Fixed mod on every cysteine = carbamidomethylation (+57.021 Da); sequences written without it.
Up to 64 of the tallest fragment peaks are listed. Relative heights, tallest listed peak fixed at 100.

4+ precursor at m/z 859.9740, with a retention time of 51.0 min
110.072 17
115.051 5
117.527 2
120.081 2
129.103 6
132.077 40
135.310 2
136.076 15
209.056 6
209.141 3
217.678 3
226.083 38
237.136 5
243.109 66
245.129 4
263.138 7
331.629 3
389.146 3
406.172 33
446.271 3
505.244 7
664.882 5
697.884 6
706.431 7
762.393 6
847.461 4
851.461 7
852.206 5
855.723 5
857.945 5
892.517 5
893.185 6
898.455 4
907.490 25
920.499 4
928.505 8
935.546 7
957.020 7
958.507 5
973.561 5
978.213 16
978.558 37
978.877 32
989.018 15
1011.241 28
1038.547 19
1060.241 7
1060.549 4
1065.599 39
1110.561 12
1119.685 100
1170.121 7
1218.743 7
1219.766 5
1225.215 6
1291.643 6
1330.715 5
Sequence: NQYVEEQVSQRPLPNSVIHVPFIIISSSKK
Reliability: 60%
Alternative assignments: none in contention
Measured neutral mass: 3435.867 Da
Fragment ions: y_10 (1119.69), b_2 (243.11), y_28+++ (1065.60), b_2-NH3 (226.08), b_3 (406.17), y_27+++ (1011.24), imm H (110.07), y_26+++ (978.21), imm Y (136.08), y_11 (1218.74), b_4 (505.24), int(YV) (263.14), y_1-H2O (129.10), precursor-NH3++++ (855.72), int(HV) (237.14), int(PF) (245.13), b_3-NH3 (389.15), int(HV-CO) (209.14), imm F (120.08)

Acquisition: Sampled organism(s): Homo sapiens. The digestion used trypsin. Acquired with HCD fragmentation.